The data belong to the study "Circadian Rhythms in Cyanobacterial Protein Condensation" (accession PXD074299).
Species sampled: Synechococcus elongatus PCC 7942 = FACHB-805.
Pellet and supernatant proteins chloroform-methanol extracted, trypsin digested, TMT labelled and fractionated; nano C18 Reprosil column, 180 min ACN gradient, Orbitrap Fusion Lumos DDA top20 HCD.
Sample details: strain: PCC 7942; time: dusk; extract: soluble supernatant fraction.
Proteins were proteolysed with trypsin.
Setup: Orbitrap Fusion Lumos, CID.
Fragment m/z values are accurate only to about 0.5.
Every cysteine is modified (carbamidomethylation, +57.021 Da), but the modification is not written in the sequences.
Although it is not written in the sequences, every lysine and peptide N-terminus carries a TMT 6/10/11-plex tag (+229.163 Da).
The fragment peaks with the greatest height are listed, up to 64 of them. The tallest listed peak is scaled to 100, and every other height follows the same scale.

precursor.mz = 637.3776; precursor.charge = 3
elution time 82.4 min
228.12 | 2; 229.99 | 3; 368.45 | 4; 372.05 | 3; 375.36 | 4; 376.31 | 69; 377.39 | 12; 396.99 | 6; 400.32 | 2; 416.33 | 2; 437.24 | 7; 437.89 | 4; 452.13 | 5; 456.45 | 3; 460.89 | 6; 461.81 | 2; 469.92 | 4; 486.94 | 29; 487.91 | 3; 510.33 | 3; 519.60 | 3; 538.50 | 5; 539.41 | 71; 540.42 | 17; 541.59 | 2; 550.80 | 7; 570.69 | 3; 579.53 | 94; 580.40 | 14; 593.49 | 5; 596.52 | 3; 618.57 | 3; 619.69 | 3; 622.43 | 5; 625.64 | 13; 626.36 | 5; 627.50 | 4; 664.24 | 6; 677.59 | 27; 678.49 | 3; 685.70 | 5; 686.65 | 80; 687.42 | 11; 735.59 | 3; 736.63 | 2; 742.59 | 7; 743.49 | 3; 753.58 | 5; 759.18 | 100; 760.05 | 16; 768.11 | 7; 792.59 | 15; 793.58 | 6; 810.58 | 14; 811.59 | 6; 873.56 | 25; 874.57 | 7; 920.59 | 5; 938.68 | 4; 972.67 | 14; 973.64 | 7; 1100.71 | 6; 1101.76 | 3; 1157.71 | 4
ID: LLTQGMVQGLTYK (confidence 0.99)
Formula: C81[13C]8H150N18[15N]2O23S | Error: -0.1 ppm | Stretches of unproven order: L1-L2, T3-G5, L10-T11
Peak annotations: 376.31 is y1, 377.39 is y1 isotope, 456.45 is b2, 469.92 is y6^2+, 486.94 is b7^2+, 519.60 is y7^2+, 539.41 is y2, 540.42 is y2 isotope, 579.53 is b9^2+, 622.43 is y3-H2O, 677.59 is y10^2+ or b11-H2O^2+, 686.65 is b11^2+, 735.59 is y4-H2O, 742.59 is b5, 743.49 is b5 isotope, 753.58 is y4, 759.18 is b12-H2O^2+, 768.11 is b12^2+, 792.59 is y5-H2O, 810.58 is y5, 811.59 is y5 isotope, 873.56 is b6, 874.57 is b6 isotope, 920.59 is y6-H2O, 938.68 is y6, 972.67 is b7, 973.64 is b7 isotope, 1100.71 is b8, 1101.76 is b8 isotope, 1157.71 is b9